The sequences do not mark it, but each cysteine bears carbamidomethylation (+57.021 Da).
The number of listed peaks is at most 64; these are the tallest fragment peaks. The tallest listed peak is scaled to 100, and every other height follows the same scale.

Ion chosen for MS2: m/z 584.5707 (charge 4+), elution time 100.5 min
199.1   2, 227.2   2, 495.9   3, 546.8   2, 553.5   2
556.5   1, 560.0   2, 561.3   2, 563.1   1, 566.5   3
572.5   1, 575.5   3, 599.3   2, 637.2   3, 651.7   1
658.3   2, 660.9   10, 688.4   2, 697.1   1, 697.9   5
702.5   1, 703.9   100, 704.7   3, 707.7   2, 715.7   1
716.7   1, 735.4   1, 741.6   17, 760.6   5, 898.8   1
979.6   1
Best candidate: ILEAINPEK[+8.0142]DVDGFHPINIGK[+8.0142] - confident, 99%
Modified residues: a heavy SILAC label on K9 and a heavy SILAC label on K21; Formula: C93[13C]12H167N23[15N]4O32; Theoretical neutral mass: 2334.2554 Da; Backbone bonds with an ion: 4 of 20; Protein: Bifunctional protein FolD (folD, A6QFS2); Protein's organism: Staphylococcus aureus
Marked peaks: 495.9 -> y9^2+, 703.9 -> y19^3+, 741.6 -> y20^3+, 227.2 -> b2, 566.5 -> b10^2+, 697.9 -> y19-H2O^3+

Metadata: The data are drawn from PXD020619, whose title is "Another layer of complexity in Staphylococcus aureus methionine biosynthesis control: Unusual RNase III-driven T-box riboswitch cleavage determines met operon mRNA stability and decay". Sample origin: Staphylococcus aureus subsp. aureus str. Newman. The proteins underwent trypsin digestion. Ion dissociation was performed by CID. Low-resolution MS/MS; allow 0.5 m/z on fragment masses.